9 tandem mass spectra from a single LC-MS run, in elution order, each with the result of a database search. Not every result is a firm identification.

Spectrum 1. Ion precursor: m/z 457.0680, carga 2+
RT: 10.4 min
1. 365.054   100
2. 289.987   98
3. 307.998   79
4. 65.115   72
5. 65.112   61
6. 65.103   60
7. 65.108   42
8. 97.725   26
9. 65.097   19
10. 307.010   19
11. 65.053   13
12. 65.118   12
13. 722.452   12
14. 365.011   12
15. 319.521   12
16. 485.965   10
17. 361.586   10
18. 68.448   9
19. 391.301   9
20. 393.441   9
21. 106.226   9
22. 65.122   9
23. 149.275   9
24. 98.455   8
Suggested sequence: none found

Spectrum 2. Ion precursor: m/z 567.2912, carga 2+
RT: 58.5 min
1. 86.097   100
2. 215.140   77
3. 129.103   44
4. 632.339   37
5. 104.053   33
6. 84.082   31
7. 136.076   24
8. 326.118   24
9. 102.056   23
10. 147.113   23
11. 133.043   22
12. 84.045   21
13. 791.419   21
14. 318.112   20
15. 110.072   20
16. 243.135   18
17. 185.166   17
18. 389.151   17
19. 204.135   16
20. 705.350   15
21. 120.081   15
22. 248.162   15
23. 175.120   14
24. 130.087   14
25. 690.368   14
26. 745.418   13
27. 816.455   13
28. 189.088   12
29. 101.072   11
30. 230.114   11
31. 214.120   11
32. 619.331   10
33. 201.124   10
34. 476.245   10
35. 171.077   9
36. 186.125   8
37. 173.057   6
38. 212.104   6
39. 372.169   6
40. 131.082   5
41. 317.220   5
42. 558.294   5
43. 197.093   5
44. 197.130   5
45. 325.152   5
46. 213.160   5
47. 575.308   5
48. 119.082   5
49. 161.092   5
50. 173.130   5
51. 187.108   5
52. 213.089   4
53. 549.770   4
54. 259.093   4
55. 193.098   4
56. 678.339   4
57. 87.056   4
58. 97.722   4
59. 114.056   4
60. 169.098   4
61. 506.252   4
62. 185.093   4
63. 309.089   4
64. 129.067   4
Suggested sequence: [Acetyl]-ATQTALEETK 90%
Identified fragments:
147.113,y1
248.162,y2
506.252,y4
619.331,y5
690.368,y6
791.419,y7
114.056,b1
129.103,y1-18
130.087,y1-17
197.093,b2-18
325.152,b3-18
187.108,a2
84.045,E-18 immonium
84.082,K-17 immonium
86.097,L/I immonium
101.072,Q immonium
102.056,E immonium

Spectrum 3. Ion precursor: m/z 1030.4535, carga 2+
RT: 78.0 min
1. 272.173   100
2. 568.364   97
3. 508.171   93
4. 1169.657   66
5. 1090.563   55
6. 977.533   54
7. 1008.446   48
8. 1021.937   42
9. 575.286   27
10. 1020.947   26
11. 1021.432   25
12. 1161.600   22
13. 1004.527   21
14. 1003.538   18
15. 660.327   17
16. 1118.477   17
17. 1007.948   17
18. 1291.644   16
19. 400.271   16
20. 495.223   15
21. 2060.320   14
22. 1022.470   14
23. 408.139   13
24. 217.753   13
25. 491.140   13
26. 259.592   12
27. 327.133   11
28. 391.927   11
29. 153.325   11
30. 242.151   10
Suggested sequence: unknown

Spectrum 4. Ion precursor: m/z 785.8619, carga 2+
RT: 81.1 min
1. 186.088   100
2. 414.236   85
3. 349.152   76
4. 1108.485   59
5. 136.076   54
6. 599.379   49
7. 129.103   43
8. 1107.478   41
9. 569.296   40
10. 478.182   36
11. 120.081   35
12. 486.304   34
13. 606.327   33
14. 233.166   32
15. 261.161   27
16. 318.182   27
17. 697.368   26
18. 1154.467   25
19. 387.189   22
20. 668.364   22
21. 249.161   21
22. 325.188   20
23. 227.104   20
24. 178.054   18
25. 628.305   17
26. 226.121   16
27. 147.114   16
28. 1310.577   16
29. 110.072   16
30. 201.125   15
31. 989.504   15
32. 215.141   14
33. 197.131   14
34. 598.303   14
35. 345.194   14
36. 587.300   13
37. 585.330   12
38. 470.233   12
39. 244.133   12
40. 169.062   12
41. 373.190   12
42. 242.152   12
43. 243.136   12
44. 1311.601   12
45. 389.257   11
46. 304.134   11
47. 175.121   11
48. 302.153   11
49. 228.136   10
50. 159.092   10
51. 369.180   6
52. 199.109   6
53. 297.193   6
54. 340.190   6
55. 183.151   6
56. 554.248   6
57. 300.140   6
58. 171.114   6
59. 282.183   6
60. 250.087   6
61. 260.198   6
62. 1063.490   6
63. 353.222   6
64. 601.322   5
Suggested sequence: LFGVSENQMDDSTK 55%
Identified fragments:
147.114,y1
1154.467,y10
261.161,b2
318.182,b3
129.103,y1-18
233.166,a2
120.081,F immonium

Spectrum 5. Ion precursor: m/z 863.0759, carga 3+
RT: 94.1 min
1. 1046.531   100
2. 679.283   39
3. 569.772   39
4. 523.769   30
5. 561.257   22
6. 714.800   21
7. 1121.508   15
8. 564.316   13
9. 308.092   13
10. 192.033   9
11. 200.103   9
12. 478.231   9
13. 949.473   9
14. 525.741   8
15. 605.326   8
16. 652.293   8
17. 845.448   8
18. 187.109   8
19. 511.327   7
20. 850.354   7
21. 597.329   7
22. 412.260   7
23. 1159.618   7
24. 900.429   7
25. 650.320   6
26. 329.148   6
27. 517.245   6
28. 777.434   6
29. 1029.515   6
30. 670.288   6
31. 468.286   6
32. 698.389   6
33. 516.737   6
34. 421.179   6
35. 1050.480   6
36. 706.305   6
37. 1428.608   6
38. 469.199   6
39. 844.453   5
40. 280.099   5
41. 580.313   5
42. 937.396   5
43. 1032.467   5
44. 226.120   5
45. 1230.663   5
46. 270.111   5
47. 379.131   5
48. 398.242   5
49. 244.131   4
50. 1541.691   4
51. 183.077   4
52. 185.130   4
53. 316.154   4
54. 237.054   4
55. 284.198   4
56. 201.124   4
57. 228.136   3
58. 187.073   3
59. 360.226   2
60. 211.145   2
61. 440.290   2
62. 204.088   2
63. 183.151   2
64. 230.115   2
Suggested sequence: unidentified

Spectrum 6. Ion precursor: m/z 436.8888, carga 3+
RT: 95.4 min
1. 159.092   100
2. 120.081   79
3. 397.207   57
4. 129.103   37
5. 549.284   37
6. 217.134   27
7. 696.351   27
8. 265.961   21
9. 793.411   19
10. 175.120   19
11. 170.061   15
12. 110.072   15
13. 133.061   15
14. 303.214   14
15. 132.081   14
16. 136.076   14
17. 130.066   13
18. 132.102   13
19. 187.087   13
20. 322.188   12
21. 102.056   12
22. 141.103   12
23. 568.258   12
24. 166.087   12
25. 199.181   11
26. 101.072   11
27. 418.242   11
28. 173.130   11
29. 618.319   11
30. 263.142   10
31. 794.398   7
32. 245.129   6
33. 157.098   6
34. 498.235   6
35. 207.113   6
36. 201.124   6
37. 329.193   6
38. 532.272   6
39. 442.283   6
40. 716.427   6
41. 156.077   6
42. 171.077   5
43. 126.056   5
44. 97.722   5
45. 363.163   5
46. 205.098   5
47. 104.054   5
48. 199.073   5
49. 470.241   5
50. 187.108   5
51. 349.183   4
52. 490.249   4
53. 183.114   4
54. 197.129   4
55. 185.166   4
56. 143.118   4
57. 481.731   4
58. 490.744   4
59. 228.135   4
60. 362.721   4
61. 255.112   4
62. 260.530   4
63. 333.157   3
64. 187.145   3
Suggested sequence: ESLWPFMDRK 98%
Identified fragments:
303.214,y2
418.242,y3
549.284,y4
696.351,y5
793.411,y6
397.207,y6(2+)
490.249,y7(2+)
129.103,y1-18
481.731,y7-17(2+)
199.073,b2-18
498.235,b4-18
102.056,a1
173.130,internal SL-28
183.114,internal SL-18
201.124,internal SL
217.134,internal PF-28
245.129,internal PF
104.054,M immonium
120.081,F immonium
159.092,W immonium

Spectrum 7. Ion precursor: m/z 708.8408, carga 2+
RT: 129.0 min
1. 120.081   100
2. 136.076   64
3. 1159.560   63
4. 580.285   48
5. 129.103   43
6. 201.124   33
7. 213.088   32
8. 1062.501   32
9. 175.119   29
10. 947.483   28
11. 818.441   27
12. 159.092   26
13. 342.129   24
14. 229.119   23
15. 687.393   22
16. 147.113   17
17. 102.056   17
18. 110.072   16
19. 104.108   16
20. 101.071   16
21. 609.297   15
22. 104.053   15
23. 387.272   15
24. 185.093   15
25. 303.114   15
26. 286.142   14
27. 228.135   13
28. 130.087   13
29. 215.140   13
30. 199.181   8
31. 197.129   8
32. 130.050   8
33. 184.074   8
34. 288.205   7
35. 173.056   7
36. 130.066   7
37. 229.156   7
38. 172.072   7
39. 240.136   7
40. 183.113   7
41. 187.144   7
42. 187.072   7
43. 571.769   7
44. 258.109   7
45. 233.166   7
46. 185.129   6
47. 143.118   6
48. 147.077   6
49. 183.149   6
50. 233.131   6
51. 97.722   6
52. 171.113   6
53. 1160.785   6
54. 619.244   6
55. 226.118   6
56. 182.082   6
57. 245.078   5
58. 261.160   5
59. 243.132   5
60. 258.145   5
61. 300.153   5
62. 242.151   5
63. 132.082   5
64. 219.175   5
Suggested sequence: unassigned

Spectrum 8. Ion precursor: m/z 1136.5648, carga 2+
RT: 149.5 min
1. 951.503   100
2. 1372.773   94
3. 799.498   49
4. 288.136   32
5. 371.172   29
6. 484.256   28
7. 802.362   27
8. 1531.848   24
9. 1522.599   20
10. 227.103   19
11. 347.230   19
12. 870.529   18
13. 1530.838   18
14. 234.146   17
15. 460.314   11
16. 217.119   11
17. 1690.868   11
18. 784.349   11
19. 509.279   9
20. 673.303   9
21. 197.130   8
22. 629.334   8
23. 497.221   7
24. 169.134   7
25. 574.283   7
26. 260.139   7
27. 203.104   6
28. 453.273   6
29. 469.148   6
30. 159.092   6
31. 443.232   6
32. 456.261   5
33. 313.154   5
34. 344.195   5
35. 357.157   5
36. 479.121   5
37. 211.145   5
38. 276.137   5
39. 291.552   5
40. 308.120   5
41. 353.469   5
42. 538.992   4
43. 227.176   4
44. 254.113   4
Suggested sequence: not identified

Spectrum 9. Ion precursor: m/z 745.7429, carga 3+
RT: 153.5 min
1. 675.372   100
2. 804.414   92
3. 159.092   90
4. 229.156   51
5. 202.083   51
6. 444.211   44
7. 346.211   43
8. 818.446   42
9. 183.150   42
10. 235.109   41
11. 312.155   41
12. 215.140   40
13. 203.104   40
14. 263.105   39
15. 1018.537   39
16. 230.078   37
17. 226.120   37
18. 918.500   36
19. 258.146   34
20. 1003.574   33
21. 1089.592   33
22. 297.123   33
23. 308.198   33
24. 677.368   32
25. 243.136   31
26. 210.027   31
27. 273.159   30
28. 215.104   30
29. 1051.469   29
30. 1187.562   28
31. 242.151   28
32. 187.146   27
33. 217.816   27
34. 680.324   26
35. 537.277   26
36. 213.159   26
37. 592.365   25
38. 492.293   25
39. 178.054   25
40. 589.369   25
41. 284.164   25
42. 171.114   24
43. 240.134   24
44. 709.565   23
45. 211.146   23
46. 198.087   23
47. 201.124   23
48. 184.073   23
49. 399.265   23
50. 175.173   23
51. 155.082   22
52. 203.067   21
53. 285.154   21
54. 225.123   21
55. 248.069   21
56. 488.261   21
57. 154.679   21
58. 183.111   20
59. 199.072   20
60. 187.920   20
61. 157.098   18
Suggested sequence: no reliable match

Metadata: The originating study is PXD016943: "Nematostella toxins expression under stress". In terms of species, the sample is from Nematostella vectensis. Experimental condition: material: whole polyps (3 females pooled); strain: North Carolina population; treatment: control (20 °C, normal conditions). The protease here was trypsin. Data were collected with HCD fragmentation on Q Exactive.